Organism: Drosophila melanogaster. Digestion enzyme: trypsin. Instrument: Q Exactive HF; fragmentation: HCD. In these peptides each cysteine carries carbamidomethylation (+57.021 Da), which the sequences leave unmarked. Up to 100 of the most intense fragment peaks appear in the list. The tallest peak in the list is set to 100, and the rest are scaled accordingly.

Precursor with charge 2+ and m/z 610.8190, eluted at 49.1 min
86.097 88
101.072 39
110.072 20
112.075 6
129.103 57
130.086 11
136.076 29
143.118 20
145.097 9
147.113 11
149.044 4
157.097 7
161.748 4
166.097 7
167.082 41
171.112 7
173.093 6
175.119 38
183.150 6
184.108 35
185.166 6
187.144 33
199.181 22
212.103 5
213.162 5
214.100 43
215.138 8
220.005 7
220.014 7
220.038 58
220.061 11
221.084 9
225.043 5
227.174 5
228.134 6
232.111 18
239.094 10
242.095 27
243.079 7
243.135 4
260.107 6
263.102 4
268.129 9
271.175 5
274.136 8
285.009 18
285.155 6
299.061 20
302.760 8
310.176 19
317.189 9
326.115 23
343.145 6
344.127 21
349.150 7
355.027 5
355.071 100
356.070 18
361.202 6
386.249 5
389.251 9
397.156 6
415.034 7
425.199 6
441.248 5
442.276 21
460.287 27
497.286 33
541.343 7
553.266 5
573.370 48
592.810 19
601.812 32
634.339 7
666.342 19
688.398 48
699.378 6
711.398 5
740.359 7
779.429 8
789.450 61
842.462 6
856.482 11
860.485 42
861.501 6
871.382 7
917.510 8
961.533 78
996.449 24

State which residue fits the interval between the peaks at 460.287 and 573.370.
Gap of 113.083 observed, consistent with residue mass 113.084 for leucine or isoleucine (L/I).

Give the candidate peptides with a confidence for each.
1. QMTATDLATLR, 99%

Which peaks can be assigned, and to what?
86.097 [imm L/I]; 101.072 [a1]; 175.119 [y1]; 232.111 [a2]; 242.095 [b2-18]; 243.079 [b2-17]; 260.107 [b2]; 271.175 [y2-17]; 343.145 [b3-18]; 344.127 [b3-17]; 389.251 [y3]; 442.276 [y4-18]; 460.287 [y4]; 573.370 [y5]; 601.812 [precursor-18(2+)]; 688.398 [y6]; 789.450 [y7]; 860.485 [y8]; 961.533 [y9]

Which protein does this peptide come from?
Isoform P of Serine/threonine-protein kinase Doa (Doa, P49762-4), residues 42 to 52 (not unique: other genes encoding it, 1).

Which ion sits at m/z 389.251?
That's y3 at m/z 389.251, in other words the last 3 residues (TLR), charge 1+.